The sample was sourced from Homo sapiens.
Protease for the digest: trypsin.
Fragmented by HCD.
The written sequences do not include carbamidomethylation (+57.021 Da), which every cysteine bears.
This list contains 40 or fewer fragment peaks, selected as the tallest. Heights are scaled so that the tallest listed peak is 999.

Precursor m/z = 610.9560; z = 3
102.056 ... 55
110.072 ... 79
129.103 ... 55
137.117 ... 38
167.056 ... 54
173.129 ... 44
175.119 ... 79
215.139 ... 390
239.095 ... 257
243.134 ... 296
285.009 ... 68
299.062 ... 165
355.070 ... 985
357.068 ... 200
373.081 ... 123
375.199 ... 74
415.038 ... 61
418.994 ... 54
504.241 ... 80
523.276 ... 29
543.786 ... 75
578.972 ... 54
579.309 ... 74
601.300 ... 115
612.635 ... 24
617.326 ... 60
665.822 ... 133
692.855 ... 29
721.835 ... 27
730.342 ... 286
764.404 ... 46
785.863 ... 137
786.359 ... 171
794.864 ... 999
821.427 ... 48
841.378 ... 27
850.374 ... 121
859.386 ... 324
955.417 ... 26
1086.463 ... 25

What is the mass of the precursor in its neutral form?
Result 1829.846 Da; calc: (m/z − 1.00728) × 3.

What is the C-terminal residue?
R = arginine.

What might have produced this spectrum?
LEEEEDRGQQLQ[+0.9840]AER (high, 99%)

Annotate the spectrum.
y1 = 175.119 | y3 = 375.199 | y4 = 504.241 | y5 = 617.326 | y9^2 = 543.786 | y10^2 = 601.300 | y11^2 = 665.822 | y12^2 = 730.342 | y13^2 = 794.864 | y14^2 = 859.386 | b2 = 243.134 | b9 = 1086.463 | y12-17^2 = 721.835 | y13-18^2 = 785.863 | y14-18^2 = 850.374 | a2 = 215.139 | E immonium = 102.056 | y13-18^2+i = 786.359

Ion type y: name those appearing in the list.
y1, y3, y4, y5, y9, y10, y11, y12, y13 and y14.